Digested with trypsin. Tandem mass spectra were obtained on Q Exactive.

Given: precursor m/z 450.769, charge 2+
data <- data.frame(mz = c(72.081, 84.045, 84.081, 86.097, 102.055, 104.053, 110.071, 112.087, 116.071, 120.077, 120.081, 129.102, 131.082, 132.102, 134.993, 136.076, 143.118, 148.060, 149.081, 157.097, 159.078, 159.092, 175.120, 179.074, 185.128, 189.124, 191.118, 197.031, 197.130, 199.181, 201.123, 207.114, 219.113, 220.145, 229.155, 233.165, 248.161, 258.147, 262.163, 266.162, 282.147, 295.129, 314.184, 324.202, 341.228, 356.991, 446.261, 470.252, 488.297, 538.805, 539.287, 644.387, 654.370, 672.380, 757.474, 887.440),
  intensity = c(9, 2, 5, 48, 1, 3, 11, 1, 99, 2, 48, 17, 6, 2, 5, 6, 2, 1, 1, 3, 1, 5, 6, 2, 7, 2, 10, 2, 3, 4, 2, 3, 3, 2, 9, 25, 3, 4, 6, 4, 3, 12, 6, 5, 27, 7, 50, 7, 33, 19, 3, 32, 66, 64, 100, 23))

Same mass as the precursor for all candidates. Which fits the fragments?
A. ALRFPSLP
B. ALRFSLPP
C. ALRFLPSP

ALRFPSLP (A). Count the b and y ions that match: 6 for A, 4 for B and 4 for C.

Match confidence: 0.95
Ions assigned: imm(L/I) 86.097; imm(R-NH3) 112.087; y1 116.071; imm(F) 120.081; b2 185.128; SL internal 201.123; y2 229.155; b3-NH3 324.202; b3 341.228; b4 488.297; a6 644.387; b6-H2O 654.370; b6 672.380